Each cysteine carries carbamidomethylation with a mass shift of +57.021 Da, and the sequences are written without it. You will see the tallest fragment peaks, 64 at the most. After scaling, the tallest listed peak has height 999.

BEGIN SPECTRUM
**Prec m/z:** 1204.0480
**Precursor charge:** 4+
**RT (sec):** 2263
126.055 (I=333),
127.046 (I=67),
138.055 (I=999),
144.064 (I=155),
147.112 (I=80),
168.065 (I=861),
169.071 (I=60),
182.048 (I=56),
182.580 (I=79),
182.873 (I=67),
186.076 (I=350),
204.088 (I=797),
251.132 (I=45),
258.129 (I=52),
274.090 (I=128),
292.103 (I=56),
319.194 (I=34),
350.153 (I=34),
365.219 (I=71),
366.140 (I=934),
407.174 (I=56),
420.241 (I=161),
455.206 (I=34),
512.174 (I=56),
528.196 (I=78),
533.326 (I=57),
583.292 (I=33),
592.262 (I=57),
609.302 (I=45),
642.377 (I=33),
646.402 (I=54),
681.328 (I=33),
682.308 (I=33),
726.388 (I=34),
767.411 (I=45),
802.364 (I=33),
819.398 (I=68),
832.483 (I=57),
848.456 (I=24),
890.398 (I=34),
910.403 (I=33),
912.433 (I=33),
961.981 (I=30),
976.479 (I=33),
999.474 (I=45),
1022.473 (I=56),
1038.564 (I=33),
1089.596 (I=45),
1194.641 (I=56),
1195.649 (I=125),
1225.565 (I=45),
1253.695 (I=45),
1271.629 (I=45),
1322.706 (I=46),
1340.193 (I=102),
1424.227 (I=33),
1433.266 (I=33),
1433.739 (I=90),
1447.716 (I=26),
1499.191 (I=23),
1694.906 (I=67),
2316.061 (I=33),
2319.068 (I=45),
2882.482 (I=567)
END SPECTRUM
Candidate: MVSHHNLTTGATLINEQWLLTTAK plus an N-glycan near 2134 Da; its composition is open
Certainty: 0.90
Assignments:
- ox HexNAc fragment, 138.055
- ox HexNAc fragment, 144.064
- y1, 147.112
- ox HexNAc-2H2O, 168.065
- ox HexNAc-2H2O 13C, 169.071
- ox HexNAc-H2O, 186.076
- ox HexNAc, 204.088
- y3, 319.194
- ox HexHexNAc, 366.140
- y4, 420.241
- b4, 455.206
- ox Hex2HexNAc, 528.196
- y5, 533.326
- b5, 592.262
- y6, 646.402
- b7-NH3, 802.364
- b7, 819.398
- y7, 832.483
- y9, 1089.596
- Y0^2, 1340.193
- Y1, 2882.482

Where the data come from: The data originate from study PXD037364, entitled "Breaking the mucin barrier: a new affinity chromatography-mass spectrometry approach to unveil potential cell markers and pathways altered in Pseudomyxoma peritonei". Species listed for the study: Homo sapiens and Trypanosoma cruzi cruzi. Digest: trypsin. Instrument of acquisition: TripleTOF 6600.